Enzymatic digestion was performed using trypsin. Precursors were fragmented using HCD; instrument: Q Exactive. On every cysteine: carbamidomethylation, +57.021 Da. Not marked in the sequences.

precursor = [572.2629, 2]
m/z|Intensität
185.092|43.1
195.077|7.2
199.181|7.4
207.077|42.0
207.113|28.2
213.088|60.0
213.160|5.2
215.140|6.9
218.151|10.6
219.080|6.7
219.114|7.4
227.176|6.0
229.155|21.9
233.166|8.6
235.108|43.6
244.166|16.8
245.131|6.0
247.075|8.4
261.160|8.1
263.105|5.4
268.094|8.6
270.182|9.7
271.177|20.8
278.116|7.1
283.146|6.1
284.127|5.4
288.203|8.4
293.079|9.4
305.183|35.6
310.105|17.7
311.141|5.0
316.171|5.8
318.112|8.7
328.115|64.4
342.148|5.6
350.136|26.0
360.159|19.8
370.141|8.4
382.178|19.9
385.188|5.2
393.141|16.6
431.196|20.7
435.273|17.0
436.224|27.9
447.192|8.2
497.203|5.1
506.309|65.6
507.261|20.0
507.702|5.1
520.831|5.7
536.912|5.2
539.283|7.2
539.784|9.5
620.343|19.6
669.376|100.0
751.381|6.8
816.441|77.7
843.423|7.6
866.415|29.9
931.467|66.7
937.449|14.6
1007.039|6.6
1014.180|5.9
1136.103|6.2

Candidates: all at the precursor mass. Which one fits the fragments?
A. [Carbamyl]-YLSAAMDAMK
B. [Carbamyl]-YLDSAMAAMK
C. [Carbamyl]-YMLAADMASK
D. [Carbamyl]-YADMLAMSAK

D, which is [Carbamyl]-YADMLAMSAK.

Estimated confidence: fairly high
Explained peaks:
m/z 218.15: y2
m/z 305.18: y3
m/z 436.22: y4
m/z 507.26: y5
m/z 620.34: y6
m/z 751.38: y7
m/z 866.42: y8
m/z 937.45: y9
m/z 207.08: b1
m/z 278.12: b2
m/z 393.14: b3
m/z 245.13: y5-18(2+)